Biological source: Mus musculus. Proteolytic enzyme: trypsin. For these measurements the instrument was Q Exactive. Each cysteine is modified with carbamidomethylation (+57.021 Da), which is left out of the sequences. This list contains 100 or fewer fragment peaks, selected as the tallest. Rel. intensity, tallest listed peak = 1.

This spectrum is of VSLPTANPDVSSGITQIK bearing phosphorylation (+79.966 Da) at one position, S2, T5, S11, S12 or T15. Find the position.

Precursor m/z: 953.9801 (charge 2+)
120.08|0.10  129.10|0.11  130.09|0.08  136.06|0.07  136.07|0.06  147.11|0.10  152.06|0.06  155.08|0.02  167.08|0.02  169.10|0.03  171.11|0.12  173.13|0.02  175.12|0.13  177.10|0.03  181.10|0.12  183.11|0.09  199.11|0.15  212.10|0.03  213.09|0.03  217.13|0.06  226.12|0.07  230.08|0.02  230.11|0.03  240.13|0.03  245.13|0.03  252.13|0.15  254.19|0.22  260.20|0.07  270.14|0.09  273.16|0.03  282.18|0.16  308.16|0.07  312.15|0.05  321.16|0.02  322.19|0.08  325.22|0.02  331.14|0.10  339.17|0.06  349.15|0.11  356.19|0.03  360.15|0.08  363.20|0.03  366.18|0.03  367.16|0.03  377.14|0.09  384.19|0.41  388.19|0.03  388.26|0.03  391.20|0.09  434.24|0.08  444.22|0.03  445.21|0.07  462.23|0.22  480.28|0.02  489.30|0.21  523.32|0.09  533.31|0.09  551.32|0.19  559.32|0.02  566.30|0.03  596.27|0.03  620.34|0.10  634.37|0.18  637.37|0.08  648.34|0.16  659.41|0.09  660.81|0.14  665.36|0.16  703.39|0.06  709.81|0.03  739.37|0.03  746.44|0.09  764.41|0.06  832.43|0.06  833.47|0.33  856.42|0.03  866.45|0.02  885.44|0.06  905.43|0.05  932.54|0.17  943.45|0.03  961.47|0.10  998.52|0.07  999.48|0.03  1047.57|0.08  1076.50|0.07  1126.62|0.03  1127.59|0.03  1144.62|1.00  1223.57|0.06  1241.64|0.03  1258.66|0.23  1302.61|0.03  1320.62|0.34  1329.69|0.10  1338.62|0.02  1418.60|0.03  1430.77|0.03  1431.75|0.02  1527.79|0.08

VS(ph)LPTANPDVSSGITQIK, with S2 as the site. ion(s): y15²⁺ at 764.41 and y15 at 1527.79 | fits: S2 | does not fit: T5. It is S2, and not S11, that fits y8 at 833.47, y11 at 1144.62 and y12 at 1258.66. The ion evidence from y8 at 833.47, y11 at 1144.62 and y12 at 1258.66 matches a modified S2 and not a modification on S12.

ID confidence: firm, 99%
Assignments:
129.10 y1-H2O
130.09 y1-NH3
147.11 y1
169.10 b2-H3PO4
252.13 PTA-H2O internal
260.20 y2
270.14 PTA internal
282.18 b3-H3PO4
312.15 PDV internal
384.19 PTAN internal
388.26 y3
480.28 b5-H3PO4
489.30 y4
551.32 b6-H3PO4
596.27 PTANPD internal
659.41 y6
746.44 y7
764.41 y15²⁺
833.47 y8
932.54 y9
1047.57 y10
1126.62 y11-H2O
1127.59 y11-NH3
1144.62 y11
1241.64 y12-NH3
1258.66 y12
1329.69 y13
1527.79 y15